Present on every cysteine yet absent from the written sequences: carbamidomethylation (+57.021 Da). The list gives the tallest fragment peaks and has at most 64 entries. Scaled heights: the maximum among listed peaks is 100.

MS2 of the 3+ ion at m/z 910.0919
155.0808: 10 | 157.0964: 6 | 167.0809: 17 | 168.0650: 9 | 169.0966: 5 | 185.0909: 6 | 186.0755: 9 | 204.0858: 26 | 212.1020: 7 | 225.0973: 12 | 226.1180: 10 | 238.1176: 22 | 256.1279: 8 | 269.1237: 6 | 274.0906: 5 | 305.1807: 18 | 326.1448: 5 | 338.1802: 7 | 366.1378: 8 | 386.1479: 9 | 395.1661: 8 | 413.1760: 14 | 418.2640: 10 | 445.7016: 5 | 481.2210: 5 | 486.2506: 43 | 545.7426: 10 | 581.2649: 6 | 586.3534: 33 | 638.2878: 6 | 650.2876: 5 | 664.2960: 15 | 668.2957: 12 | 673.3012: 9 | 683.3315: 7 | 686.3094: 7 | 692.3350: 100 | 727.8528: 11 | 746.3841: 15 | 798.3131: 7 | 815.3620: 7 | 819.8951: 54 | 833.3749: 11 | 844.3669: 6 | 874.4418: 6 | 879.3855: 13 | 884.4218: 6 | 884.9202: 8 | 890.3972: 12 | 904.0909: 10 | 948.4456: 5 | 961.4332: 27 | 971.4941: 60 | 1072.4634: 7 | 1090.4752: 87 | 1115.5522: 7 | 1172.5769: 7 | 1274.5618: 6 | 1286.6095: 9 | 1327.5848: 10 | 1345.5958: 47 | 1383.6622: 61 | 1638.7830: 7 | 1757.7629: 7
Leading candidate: HSISSSSFGAEPSAPGGGGSPGACPALGTK (very high, 99%)
Modifications: only the fixed ones | Formula: C114H178N34O42S | Error: -0.7 ppm | Explained intensity: 91% | Residues the ladder does not order: H1-S2, P12-S13, G19-S20, G22-A23, P25-A26, G28-K30
Fragment assignments:
155.0808: 10 = int PG | 157.0964: 6 = int PS-CO | 167.0809: 17 = int PS-H2O | 168.0650: 9 = none | 169.0966: 5 = int AP | 185.0909: 6 = int PS | 186.0755: 9 = none | 204.0858: 26 = none | 212.1020: 7 = int PGG | 225.0973: 12 = b2+ | 226.1180: 10 = int APG | 238.1176: 22 = int PSA-H2O | 256.1279: 8 = int PSA | 269.1237: 6 = int PGGG | 274.0906: 5 = none | 305.1807: 18 = y3+ | 326.1448: 5 = int PGGGG | 338.1802: 7 = b3+ | 366.1378: 8 = none | 386.1479: 9 = int PGAC | 395.1661: 8 = none | 413.1760: 14 = int PGGGGS | 418.2640: 10 = y4+ | 445.7016: 5 = b9++ | 481.2210: 5 = b10++ | 486.2506: 43 = y10++ | 545.7426: 10 = b11++ | 581.2649: 6 = b6-H2O+ | 586.3534: 33 = y6+ | 638.2878: 6 = none | 650.2876: 5 = none | 664.2960: 15 = b14-H2O++ | 668.2957: 12 = b7-H2O+ | 673.3012: 9 = b14++ | 683.3315: 7 = y16-H2O++ | 686.3094: 7 = b7+ | 692.3350: 100 = y16++ | 727.8528: 11 = y17++ | 746.3841: 15 = y7+ | 798.3131: 7 = none | 815.3620: 7 = b8-H2O+ | 819.8951: 54 = y19++ | 833.3749: 11 = b8+ | 844.3669: 6 = none | 874.4418: 6 = y9+ | 879.3855: 13 = b20++ | 884.4218: 6 = y20++ | 884.9202: 8 = y20++ isotope | 890.3972: 12 = b9+ | 904.0909: 10 = precursor-H2O+++ | 948.4456: 5 = y22++ | 961.4332: 27 = b10+ | 971.4941: 60 = y10+ | 1072.4634: 7 = b11-H2O+ | 1090.4752: 87 = b11+ | 1115.5522: 7 = y12+ | 1172.5769: 7 = y13+ | 1274.5618: 6 = b13+ | 1286.6095: 9 = y15+ | 1327.5848: 10 = b14-H2O+ | 1345.5958: 47 = b14+ | 1383.6622: 61 = y16+ | 1638.7830: 7 = y19+ | 1757.7629: 7 = b20+

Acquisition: Protein cleavage by trypsin. The fragments were produced by HCD.